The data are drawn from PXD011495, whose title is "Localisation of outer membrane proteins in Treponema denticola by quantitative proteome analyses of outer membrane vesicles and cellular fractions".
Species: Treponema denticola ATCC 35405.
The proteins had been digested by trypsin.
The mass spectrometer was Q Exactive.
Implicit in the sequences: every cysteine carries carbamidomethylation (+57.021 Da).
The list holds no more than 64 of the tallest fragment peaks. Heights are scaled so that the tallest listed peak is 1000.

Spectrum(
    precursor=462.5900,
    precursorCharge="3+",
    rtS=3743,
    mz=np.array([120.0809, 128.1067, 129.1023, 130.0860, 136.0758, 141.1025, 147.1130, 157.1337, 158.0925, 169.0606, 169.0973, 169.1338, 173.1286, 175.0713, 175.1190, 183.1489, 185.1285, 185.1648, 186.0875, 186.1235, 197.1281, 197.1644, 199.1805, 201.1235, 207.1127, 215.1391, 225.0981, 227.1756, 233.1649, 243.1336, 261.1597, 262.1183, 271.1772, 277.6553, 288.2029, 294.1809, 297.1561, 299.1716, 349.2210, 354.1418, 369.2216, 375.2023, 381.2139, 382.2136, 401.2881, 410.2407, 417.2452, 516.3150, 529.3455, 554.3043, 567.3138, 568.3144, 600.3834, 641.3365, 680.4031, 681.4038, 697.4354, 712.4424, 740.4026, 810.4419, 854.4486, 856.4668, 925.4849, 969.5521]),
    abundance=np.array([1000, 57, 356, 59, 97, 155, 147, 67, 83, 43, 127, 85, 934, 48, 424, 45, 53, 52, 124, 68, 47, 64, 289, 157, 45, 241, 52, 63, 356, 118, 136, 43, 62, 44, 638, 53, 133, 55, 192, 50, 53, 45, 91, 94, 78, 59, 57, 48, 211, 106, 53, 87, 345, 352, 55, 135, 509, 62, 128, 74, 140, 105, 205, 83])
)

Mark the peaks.
175.1190: y1 +R | 288.2029: y2 +I | 417.2452: y3 +E | 554.3043: y4 +H | 277.6553: y4^2 | 641.3365: y5 +S | 740.4026: y6 +V | 854.4486: y7 +N | 925.4849: y8 +A | 201.1235: b2 +SL | 158.0925: y1-NH3 | 271.1772: y2-NH3 | 173.1286: a2 | 157.1337: internal LA-CO | 185.1285: internal LA | 186.0875: internal AN | 215.1391: internal EI-CO | 225.0981: internal SH | 233.1649: internal LF-CO | 243.1336: internal EI | 261.1597: internal LF | 299.1716: internal LAN | 354.1418: internal SHE | 120.0809: F immonium

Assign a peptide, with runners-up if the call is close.
SLFLANVSHEIR
Confidence in the match: 99%
Other contenders: nothing close

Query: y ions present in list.
y1, y2, y3, y4, y5, y6, y7 and y8.

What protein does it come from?
histidine kinase (TDE_2502, Q73JV9), residues 145 to 156.

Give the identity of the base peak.
m/z: 120.0809 | Ion: F immonium | Description: the immonium ion of phenylalanine

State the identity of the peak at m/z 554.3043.
That peak, m/z 554.3043, is y4: the last 4 residues (HEIR), charge 1+.